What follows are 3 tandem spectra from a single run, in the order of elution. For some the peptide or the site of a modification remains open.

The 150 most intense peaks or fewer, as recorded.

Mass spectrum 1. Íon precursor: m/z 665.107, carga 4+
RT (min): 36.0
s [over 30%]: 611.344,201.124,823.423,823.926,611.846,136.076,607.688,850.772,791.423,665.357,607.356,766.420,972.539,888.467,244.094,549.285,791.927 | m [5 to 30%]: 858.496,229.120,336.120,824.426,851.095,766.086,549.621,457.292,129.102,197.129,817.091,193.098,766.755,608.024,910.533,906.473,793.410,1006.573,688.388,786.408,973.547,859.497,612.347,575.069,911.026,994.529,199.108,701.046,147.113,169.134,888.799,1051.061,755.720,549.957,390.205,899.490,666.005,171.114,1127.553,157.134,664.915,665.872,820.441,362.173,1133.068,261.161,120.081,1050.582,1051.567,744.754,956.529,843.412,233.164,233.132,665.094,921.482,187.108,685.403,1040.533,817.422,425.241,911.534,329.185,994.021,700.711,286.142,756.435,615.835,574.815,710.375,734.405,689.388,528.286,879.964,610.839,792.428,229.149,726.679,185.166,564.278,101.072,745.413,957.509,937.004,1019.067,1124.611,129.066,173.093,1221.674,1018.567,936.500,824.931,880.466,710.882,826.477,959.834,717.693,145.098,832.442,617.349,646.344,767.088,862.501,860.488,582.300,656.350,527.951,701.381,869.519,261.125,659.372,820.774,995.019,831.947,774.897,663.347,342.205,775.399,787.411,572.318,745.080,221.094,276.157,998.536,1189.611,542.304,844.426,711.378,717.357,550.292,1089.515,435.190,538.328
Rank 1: TPYPVIDLLPEQKELDRLGGTM(+15.99)R (99%)
Assigned peaks: {"101.072": "imm. Q", "136.076": "imm. Y", "171.114": "a2", "199.108": "b2", "329.185": "int. LGGT", "342.205": "int. IDL", "362.173": "b3", "425.241": "int. PVID", "538.328": "int. PVIDL", "549.285": "y14^3+", "549.621": "y14^3+ isotope", "549.957": "y14^3+ 2nd isotope", "550.292": "y14^3+ 3rd isotope", "574.815": "y20^4+", "575.069": "y20^4+ isotope", "582.300": "y10^2+", "646.344": "y11^2+", "700.711": "y18^3+", "701.046": "y18^3+ isotope", "701.381": "y18^3+ 2nd isotope", "710.375": "y12^2+", "710.882": "y12^2+ isotope", "711.378": "y12^2+ 2nd isotope", "766.086": "y20^3+", "766.420": "y20^3+ isotope", "766.755": "y20^3+ 2nd isotope", "767.088": "y20^3+ 3rd isotope", "774.897": "y13^2+", "775.399": "y13^2+ isotope", "786.408": "b7", "787.411": "b7 isotope", "791.423": "y14-64^2+", "791.927": "y14-64^2+ isotope", "792.428": "y14-64^2+ 2nd isotope", "820.441": "y21^3+", "820.774": "y21^3+ isotope", "823.423": "y14^2+", "823.926": "y14^2+ isotope", "824.426": "y14^2+ 2nd isotope", "824.931": "y14^2+ 3rd isotope", "879.964": "y15^2+", "880.466": "y15^2+ isotope", "899.490": "b8", "936.500": "y16^2+", "937.004": "y16^2+ isotope", "994.021": "y17^2+", "994.529": "y17^2+ isotope"}
Another precursor seems to contribute: GADLNGLAELVEK (2+), giving b2 129.066, y1 147.113, b3 244.094, y2 276.157, y5 617.349, y6 688.388, y8 858.496, y9 972.539

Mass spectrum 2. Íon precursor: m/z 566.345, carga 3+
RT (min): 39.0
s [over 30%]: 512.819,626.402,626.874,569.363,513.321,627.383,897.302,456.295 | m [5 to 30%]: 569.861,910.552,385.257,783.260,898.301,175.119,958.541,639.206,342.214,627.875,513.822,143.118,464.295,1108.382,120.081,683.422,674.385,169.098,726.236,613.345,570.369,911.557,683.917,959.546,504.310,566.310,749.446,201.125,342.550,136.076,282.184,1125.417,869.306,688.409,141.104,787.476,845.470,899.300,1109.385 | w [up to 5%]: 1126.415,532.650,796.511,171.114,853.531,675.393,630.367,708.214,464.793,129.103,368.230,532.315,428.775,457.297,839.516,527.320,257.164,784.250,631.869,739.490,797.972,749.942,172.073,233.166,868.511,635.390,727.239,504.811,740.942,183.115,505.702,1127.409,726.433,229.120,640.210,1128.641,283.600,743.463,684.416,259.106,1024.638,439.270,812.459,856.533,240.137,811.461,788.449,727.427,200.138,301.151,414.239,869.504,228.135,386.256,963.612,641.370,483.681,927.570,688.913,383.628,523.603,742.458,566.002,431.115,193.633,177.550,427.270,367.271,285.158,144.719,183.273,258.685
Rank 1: GKDLLFIGGGIGLAPLR (99%)
Assigned peaks: {"120.081": "imm. F", "169.098": "b2-17", "172.073": "int. GGG", "175.119": "y1", "228.135": "int. IGG", "282.184": "int. LAP", "285.158": "int. IGGG", "301.151": "b3", "368.230": "y3-17", "385.257": "y3", "386.256": "y3 isotope", "414.239": "b4", "427.270": "y9^2+", "439.270": "y4-17", "456.295": "y4", "457.297": "y4 isotope", "527.320": "b5", "626.402": "y6", "674.385": "b6", "675.393": "b6 isotope", "739.490": "y7", "787.476": "b7", "796.511": "y8", "853.531": "y9", "910.552": "y10", "911.557": "y10 isotope", "958.541": "b10", "959.546": "b10 isotope", "1128.641": "b12"}

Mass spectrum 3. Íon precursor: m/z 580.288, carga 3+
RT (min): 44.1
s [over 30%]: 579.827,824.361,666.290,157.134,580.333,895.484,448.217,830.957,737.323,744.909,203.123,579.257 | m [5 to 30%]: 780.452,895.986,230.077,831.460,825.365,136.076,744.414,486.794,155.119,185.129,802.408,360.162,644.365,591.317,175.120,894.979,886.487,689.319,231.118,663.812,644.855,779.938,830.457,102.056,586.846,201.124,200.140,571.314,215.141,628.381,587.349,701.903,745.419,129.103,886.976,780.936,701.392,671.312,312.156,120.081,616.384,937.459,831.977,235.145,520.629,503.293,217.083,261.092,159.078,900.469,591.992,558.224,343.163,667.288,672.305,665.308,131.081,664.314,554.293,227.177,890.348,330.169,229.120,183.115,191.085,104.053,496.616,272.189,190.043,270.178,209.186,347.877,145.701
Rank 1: VMEISELLSASMGRES (80%); or VMELSELLSASMGRES (15%)
I/L variants: identical fragment masses.
Assigned peaks, taking the likeliest candidate: {"102.056": "imm. E", "104.053": "imm. M", "203.123": "a2", "217.083": "y2-18", "231.118": "b2", "312.156": "int. EIS-18", "330.169": "int. EIS", "360.162": "b3", "448.217": "y4", "666.290": "y6", "667.288": "y6 isotope", "671.312": "b6-18", "689.319": "b6", "737.323": "y7", "802.408": "b7", "824.361": "y8", "825.365": "y8 isotope", "937.459": "y9"}

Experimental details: The analysed material came from Desulfofundulus sp. TPOSR. Recorded for this sample: strain: TPOSR (DSM 110707); genome: GCF_011393055.1; material: cells; treatment: lactate (20 mM) as electron donor; time: mid-exponential phase. Protein cleavage by trypsin. Acquisition: HCD on Orbitrap Exploris 480.